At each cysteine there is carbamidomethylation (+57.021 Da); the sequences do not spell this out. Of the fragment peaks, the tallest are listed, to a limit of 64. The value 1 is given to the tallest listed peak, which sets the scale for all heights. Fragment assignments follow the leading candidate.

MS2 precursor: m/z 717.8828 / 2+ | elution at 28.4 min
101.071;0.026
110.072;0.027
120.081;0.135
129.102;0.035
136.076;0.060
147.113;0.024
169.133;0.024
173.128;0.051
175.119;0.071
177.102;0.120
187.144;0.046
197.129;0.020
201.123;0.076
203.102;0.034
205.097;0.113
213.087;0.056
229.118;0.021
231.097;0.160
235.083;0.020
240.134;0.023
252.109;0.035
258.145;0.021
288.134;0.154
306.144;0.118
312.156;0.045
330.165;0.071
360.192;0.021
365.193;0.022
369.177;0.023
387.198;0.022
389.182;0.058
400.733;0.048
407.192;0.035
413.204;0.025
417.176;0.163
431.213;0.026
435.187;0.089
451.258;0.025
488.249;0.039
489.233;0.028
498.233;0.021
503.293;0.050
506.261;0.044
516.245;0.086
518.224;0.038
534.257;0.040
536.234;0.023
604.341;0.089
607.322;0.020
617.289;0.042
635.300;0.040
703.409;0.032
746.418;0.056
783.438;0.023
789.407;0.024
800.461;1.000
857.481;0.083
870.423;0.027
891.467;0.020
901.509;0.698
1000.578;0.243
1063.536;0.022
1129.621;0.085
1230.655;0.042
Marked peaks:
175.119 y1
503.293 y5
604.341 y6
703.409 y7
800.461 y8
400.733 y8++
901.509 y9
451.258 y9++
1000.578 y10
1129.621 y11
205.097 b2
306.144 b3
435.187 b4
534.257 b5
635.300 b6
783.438 y8-NH3
607.322 y12-NH3++
288.134 b3-H2O
417.176 b4-H2O
516.245 b5-H2O
617.289 b6-H2O
177.102 a2
407.192 a4
506.261 a5
169.133 PV-CO internal
173.128 VT-CO internal
197.129 PV internal
201.123 VT internal
203.102 TE-CO internal
213.087 TE-H2O internal
229.118 EV internal
231.097 TE internal
240.134 VTG-H2O internal
258.145 VTG internal
312.156 TEV-H2O internal
330.165 TEV internal
431.213 TEVT internal
120.081 imm(F)
Best match: GFTEVTPVTGASLR (confidence 99%)
PTMs: none; Calculated monoisotopic mass: 1433.7514 Da; Source protein: Double-stranded RNA-specific adenosine deaminase (ADAR, P55265); Organism: Homo sapiens

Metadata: The sample was prepared from Homo sapiens. Recorded for this sample: run type: fraction series; strain: Hep3B; material: cells; health: hepatocellular carcinoma; method: Q Exactive, data-dependent LC-MS/MS; fraction: fraction 6. Fragmentation used: HCD.